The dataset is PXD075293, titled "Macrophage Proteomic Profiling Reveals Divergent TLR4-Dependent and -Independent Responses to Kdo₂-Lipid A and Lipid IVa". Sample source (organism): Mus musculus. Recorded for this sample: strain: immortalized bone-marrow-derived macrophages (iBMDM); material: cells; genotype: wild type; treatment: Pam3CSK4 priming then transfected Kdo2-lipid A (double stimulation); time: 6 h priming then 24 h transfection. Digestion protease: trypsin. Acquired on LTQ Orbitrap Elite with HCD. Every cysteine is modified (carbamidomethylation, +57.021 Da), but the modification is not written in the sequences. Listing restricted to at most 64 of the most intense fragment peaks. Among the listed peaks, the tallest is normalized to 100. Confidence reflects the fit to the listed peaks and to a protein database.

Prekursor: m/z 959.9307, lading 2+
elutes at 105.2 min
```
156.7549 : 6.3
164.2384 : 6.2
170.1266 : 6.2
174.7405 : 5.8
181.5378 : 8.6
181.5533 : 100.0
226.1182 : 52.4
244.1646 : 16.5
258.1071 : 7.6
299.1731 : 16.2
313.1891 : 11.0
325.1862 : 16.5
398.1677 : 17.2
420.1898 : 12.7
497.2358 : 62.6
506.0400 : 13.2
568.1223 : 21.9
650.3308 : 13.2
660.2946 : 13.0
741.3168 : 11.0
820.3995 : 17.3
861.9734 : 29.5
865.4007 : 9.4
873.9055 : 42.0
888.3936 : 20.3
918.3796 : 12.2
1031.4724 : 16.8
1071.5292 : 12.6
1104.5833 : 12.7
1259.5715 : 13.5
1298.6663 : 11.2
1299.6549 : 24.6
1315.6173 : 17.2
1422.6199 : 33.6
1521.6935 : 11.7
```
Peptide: GDPQVYEELFSYACP[+15.9949]K
ID confidence: 70%
Also possible: another sequence or form 30%
Precursor neutral mass: 1917.847 Da
Peaks accounted for:
  420.1898 y3+
  741.3168 y6+
  888.3936 y7+
  1259.5715 y10+
  1422.6199 y11+
  1521.6935 y12+
  873.9055 y14++
  398.1677 b4+
  497.2358 b5+
  660.2946 b6+
  918.3796 b8+
  1031.4724 b9+
  865.4007 y14-NH3++
  325.1862 internal PQV